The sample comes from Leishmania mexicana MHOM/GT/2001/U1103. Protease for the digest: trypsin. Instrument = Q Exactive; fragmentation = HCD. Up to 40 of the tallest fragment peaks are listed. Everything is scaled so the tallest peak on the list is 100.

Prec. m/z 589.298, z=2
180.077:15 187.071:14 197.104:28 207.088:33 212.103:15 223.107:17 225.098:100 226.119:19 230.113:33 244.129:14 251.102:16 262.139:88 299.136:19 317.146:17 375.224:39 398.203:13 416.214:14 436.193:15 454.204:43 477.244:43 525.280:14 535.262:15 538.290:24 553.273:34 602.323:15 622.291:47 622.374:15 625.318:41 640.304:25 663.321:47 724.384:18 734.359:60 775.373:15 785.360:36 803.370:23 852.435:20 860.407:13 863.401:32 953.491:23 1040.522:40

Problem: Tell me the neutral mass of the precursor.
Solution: 1176.581 Da; that is (m/z − 1.00728) times 2.

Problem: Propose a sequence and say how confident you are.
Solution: HSTQVSYLDK
Confidence in the match: high, 99%
Alternative assignments: none found

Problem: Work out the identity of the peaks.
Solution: a2 197.104 | b2-H2O 207.088 | int TQ-H2O 212.103 | int SY-CO 223.107 | b2 225.098 | int TQ 230.113 | y2-H2O 244.129 | int SY 251.102 | y2 262.139 | int STQ-H2O 299.136 | int STQ 317.146 | y3 375.224 | int STQV 416.214 | b4-H2O 436.193 | b4 454.204 | y8^2 477.244 | a5 525.280 | b5-H2O 535.262 | y4 538.290 | b5 553.273 | b6-H2O 622.291 | y5 625.318 | b6 640.304 | y6 724.384 | a7 775.373 | b7-H2O 785.360 | b7 803.370 | y7 852.435 | y8 953.491 | y9 1040.522

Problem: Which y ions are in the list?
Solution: y2, y3, y4, y5, y6, y7, y8 and y9.

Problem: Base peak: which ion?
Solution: The ion observed at m/z 225.098 is b2. It represents the first 2 residues (HS), charge 1+.